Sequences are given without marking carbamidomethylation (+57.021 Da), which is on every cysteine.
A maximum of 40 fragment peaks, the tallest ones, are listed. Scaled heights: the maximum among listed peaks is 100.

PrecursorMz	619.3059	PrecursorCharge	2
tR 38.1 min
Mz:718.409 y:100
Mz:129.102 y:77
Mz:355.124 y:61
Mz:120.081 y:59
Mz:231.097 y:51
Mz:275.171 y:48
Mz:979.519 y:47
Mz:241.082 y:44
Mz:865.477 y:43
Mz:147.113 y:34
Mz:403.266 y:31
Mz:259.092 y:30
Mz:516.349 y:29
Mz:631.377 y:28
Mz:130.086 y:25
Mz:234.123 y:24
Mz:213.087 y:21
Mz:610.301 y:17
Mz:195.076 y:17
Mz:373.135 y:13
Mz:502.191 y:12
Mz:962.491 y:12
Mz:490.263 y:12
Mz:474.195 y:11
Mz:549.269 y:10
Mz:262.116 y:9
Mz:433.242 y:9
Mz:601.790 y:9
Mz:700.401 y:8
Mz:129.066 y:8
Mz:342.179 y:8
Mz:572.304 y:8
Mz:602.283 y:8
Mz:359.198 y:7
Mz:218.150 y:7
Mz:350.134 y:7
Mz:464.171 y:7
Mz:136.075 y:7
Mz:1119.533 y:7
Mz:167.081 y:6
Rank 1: EENFSDIKGAK
Conf.: 99%
Formula: C53H84N14O20
Monoisotopic mass: 1236.5986 Da
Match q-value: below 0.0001
Assignments:
Mz:718.409 y:100 ann:y_7
Mz:129.102 y:77 ann:y_1-H2O
Mz:355.124 y:61 ann:b_3-H2O
Mz:120.081 y:59 ann:imm. F
Mz:231.097 y:51 ann:a_2
Mz:275.171 y:48 ann:y_3
Mz:979.519 y:47 ann:y_9
Mz:241.082 y:44 ann:b_2-H2O
Mz:865.477 y:43 ann:y_8
Mz:147.113 y:34 ann:y_1
Mz:403.266 y:31 ann:y_4
Mz:259.092 y:30 ann:b_2
Mz:516.349 y:29 ann:y_5
Mz:631.377 y:28 ann:y_6
Mz:130.086 y:25 ann:y_1-NH3
Mz:234.123 y:24 ann:int NF-CO
Mz:213.087 y:21 ann:?
Mz:610.301 y:17 ann:parent-H2O²⁺
Mz:195.076 y:17 ann:?
Mz:373.135 y:13 ann:b_3
Mz:502.191 y:12 ann:b_4-H2O
Mz:962.491 y:12 ann:y_9-NH3
Mz:490.263 y:12 ann:y_9²⁺
Mz:474.195 y:11 ann:?
Mz:549.269 y:10 ann:?
Mz:262.116 y:9 ann:int NF
Mz:433.242 y:9 ann:y_8²⁺
Mz:601.790 y:9 ann:?
Mz:700.401 y:8 ann:y_7-H2O
Mz:129.066 y:8 ann:int GA
Mz:342.179 y:8 ann:?
Mz:572.304 y:8 ann:?
Mz:602.283 y:8 ann:?
Mz:359.198 y:7 ann:?
Mz:218.150 y:7 ann:y_2
Mz:350.134 y:7 ann:int FSD
Mz:464.171 y:7 ann:?
Mz:136.075 y:7 ann:?
Mz:1119.533 y:7 ann:?
Mz:167.081 y:6 ann:?

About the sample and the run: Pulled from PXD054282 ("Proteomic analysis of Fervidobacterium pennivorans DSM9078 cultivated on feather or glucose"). This one is from Fervidobacterium pennivorans DSM 9078. Sample details: strain: DSM 9078; genome: CP003260. For digestion, trypsin was used. Spectra from Orbitrap Exploris 480.